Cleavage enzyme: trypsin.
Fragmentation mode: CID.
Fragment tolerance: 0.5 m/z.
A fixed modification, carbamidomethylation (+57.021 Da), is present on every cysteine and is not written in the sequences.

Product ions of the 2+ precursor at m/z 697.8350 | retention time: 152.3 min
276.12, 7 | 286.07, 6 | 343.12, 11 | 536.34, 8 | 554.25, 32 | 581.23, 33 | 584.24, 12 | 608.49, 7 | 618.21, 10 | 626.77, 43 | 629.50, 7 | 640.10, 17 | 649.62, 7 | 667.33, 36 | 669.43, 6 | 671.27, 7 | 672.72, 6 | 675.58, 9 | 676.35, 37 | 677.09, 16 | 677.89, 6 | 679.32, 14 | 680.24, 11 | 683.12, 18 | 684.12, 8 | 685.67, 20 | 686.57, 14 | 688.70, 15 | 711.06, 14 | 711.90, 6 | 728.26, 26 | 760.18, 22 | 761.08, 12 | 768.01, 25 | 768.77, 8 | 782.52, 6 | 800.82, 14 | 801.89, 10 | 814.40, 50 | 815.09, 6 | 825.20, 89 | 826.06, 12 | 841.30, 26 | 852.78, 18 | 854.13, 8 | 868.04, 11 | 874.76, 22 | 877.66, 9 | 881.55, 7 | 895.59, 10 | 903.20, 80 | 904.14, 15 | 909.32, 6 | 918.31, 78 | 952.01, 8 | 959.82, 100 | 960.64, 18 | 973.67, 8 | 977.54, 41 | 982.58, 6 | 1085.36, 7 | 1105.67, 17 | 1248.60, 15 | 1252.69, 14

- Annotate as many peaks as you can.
  y(4): 554.25
y(5) +L: 667.33
y(6) +F: 814.40
y(7) +Y: 977.54
y(8) +Q: 1105.67
y(9) +F: 1252.69
y(9)^2+: 626.77
b(4): 581.23
b(5) +F: 728.26
b(6) +L: 841.30
b(8) +DE: 1085.36
b(9) +Y: 1248.60
y(4)-H2O: 536.34
prec-H2O^2+: 688.70

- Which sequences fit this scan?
  (carb)-VFQYFLDEYK, good

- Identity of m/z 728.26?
  m/z 728.26 is due to b(5), that is, the first 5 residues (VFQYF), charge 1+.

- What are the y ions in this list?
  y4, y5, y6, y7, y8 and y9.

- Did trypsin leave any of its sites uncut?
  None were missed.